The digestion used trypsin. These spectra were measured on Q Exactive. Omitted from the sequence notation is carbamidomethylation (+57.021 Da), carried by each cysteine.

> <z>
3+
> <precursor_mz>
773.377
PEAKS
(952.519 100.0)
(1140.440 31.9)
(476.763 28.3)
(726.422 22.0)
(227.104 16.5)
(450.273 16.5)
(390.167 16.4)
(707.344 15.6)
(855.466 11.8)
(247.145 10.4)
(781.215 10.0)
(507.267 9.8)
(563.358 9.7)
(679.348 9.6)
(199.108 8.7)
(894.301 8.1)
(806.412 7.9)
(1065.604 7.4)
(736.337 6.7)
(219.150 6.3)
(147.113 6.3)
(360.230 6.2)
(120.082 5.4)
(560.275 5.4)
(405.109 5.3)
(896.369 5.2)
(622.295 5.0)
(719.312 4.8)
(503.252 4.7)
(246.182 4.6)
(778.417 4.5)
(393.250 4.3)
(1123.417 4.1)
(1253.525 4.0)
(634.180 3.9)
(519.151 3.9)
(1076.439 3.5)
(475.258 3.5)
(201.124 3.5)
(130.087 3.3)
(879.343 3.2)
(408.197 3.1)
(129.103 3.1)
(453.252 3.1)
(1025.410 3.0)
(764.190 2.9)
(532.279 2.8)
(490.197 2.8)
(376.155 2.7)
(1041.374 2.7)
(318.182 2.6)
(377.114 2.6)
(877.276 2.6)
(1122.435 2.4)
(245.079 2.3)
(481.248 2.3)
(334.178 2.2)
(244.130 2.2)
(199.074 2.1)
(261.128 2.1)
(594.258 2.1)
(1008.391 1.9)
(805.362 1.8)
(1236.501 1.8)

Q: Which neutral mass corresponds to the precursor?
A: Multiplying (m/z − 1.00728) by 3 gives a neutral mass of 2317.109 Da.

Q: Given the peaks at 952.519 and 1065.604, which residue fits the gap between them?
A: Gap 113.085: leucine or isoleucine (L/I), residue mass 113.084.

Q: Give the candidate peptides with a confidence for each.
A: VFIM(ox)DNCEDIIPEYLGFVK (99%)

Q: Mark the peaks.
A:
ion	m/z
y8	952.52
b9	1140.44
y8^2	476.76
y6	726.42
internal PE	227.10
y4	450.27
internal PEY	390.17
internal PEYLGF	707.34
y7	855.47
b2	247.15
b4	507.27
y5	563.36
internal PE-CO	199.11
y9	1065.60
b6	736.34
a2	219.15
y1	147.11
b3	360.23
F immonium	120.08
internal PEYLG	560.28
internal CED	405.11
b7	896.37
b5	622.30
b6-NH3	719.31
internal IPEY	503.25
y2	246.18
y3	393.25
b9-NH3	1123.42
b10	1253.53
internal DNCE	519.15
b9-CH4SO	1076.44
y1-NH3	130.09
b7-NH3	879.34
internal FIM(ox)	408.20
y1-H2O	129.10
b8	1025.41
internal IM(ox)DN	490.20
internal IM(ox)D	376.16
internal LGF	318.18
internal M(ox)DN	377.11
b9-H2O	1122.44
internal ED	245.08
internal YLGF	481.25
internal YLG	334.18
internal IM(ox)	261.13
b8-NH3	1008.39
b10-NH3	1236.50

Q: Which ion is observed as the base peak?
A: Peak m/z 952.519 -> y8: the last 8 residues (PEYLGFVK), charge 1+.